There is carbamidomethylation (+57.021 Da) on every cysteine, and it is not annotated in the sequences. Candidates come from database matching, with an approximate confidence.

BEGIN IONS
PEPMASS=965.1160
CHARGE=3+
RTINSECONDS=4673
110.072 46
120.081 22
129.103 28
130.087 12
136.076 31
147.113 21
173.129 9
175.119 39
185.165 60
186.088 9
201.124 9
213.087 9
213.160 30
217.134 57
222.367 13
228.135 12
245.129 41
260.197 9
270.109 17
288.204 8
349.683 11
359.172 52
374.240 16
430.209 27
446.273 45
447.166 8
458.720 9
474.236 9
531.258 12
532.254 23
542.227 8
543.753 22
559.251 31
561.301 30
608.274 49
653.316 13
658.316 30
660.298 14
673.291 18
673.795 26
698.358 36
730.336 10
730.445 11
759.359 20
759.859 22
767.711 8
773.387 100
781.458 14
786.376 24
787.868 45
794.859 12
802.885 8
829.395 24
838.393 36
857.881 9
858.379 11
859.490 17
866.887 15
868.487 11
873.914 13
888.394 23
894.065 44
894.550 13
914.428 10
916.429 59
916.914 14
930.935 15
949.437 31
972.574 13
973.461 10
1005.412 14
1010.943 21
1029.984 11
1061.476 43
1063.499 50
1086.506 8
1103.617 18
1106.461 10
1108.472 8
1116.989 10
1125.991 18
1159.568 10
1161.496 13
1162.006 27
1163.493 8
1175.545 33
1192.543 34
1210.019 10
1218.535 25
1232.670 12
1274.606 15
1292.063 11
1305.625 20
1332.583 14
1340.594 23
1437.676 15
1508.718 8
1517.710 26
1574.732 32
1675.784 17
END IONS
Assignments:
110.072,immonium H
120.081,immonium F
175.119,y1
185.165,a2
186.088,NA internal
213.087,PD internal
213.160,b2
217.134,PF-CO internal
245.129,PF internal
270.109,GPD internal
288.204,y2
349.683,y6 2+
359.172,PFN internal
430.209,PFNA internal
446.273,y4
447.166,TCNA internal
458.720,y8 2+
532.254,y9 2+
559.251,PFNAE internal
561.301,y5
653.316,y11 2+
660.298,PFNAET internal
698.358,y6
759.359,y13 2+
759.859,y13 2+ isotope
787.868,y14 2+
829.395,y7
838.393,y15 2+
873.914,y16 2+
894.065,y24 3+
916.429,y8
930.935,y17 2+
1010.943,y18 2+
1061.476,y19 2+
1063.499,y9
1116.989,y20-H2O 2+
1125.991,y20 2+
1192.543,y10
1210.019,y22-NH3 2+
1218.535,y22 2+
1292.063,y23 2+
1305.625,y11
1340.594,y24 2+
1517.710,y13
1574.732,y14
1675.784,y15
Candidate sequences:
  VLPFNAETCNATGPDLEFSMHDGTIR picked at isotope +1 | 0.90
Monoisotopic mass: 2891.3218 Da
Bond coverage: 21 of 25
From protein: WD repeat-containing protein 47 (WDR47, O94967)
Species: Homo sapiens
Order not fixed by the main ion series: V1-L2, N5-A6, P14-D15, G23-T24

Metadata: The sample comes from Homo sapiens. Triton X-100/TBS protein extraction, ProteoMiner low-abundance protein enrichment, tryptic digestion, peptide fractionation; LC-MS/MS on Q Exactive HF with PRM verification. Sample details: material: bladder tissue; method: LC-MS/MS, Q Exactive HF. The sample was digested using trypsin. How were the ions fragmented? By HCD.